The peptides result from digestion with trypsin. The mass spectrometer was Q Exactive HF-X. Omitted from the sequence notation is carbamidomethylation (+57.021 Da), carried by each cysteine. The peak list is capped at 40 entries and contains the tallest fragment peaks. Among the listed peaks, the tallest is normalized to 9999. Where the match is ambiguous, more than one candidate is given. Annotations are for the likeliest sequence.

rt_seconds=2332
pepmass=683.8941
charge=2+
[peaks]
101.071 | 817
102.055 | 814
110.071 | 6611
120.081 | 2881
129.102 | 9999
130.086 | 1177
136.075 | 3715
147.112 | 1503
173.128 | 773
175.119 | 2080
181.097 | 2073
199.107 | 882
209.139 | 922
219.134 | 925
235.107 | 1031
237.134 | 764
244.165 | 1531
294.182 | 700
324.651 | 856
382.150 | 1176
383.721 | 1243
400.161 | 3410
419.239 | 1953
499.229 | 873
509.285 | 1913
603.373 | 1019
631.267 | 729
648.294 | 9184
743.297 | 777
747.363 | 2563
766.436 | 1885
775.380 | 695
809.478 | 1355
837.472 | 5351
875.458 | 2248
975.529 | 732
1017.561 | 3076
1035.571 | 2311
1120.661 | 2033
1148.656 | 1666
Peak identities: 219.134 [y2], 603.373 [b5], 766.436 [b6], 383.721 [b6++], 837.472 [b7], 419.239 [b7++], 1035.571 [b9], 1148.656 [b10], 1017.561 [b9-H2O], 509.285 [b9-H2O++], 809.478 [a7], 1120.661 [a10], 110.071 [imm(H)], 136.075 [imm(Y)]
First choice: RHPVLYAPTILS (fair, 80%); another sequence or form (speculative, 20%)
Neutral mass: 1365.774 Da